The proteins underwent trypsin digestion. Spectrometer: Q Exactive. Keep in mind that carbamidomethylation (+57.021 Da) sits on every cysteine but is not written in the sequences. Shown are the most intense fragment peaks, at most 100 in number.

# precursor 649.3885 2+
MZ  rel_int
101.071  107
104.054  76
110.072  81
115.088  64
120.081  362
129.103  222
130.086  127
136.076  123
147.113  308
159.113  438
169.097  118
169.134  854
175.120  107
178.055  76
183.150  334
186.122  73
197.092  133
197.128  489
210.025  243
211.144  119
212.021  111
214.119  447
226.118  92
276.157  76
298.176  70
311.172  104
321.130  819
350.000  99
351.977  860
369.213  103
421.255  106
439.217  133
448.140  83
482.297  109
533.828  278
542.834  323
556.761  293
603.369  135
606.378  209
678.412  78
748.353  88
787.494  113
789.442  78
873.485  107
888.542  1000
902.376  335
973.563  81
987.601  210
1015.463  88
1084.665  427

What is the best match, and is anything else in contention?
  VNPVTALTLLEK (prob. 99%)

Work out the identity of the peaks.
129.103 = y1-18, 130.086 = y1-17, 147.113 = y1, 186.122 = a2, 197.092 = b2-17, 214.119 = b2, 276.157 = y2, 298.176 = int PVT, 311.172 = b3, 369.213 = int PVTA, 482.297 = int PVTAL, 533.828 = y10-18(2+), 542.834 = y10(2+), 603.369 = y5, 787.494 = y7, 888.542 = y8, 987.601 = y9, 1084.665 = y10

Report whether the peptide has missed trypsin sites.
No site was missed.

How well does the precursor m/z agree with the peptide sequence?
The error is -2.2 ppm, given a calculated m/z of 649.3899.

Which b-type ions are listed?
b2 and b3.

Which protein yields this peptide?
Exocyst complex component 6B (EXOC6B, Q9Y2D4), residues 759 to 770.